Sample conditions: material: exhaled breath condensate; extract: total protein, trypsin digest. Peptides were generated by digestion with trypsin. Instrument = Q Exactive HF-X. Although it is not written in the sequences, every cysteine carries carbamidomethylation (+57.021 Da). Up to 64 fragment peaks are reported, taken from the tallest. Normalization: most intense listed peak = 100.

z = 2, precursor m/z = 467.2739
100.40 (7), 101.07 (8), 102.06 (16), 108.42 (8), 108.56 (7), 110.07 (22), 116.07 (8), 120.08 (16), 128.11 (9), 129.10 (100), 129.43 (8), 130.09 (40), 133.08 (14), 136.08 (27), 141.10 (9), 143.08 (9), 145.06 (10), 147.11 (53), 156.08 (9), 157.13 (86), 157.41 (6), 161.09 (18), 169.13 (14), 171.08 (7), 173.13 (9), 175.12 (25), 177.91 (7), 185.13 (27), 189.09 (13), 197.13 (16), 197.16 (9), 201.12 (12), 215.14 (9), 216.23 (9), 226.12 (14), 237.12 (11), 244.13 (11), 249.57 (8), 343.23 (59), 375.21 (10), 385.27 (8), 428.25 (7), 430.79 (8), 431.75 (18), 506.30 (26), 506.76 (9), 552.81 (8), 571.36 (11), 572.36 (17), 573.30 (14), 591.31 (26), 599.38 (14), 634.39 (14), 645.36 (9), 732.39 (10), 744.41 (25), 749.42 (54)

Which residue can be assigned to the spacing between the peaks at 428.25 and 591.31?
The residue mass of tyrosine (Y) is 163.06, which matches the gap of 163.06.

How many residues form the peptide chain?
Peptide length = 8 residues.

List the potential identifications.
1. ALDKYPVK (prob. 99%)

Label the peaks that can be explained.
147.11 y1; 343.23 y3; 506.30 y4; 634.39 y5; 749.42 y6; 375.21 y6²⁺; 431.75 y7²⁺; 185.13 b2; 428.25 b4; 591.31 b5; 129.10 y1-H2O; 130.09 y1-NH3; 732.39 y6-NH3; 573.30 b5-H2O; 157.13 a2; 169.13 int(PV-CO); 197.13 int(PV); 244.13 int(DK); 136.08 immonium Y

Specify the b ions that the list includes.
b2, b4 and b5.

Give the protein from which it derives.
Methyltransferase (Rv3528c, I6YGE4, Mycobacterium tuberculosis), residues 50 to 57.

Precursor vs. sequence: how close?
Error in ppm: +0.1 (calculated m/z 467.2738).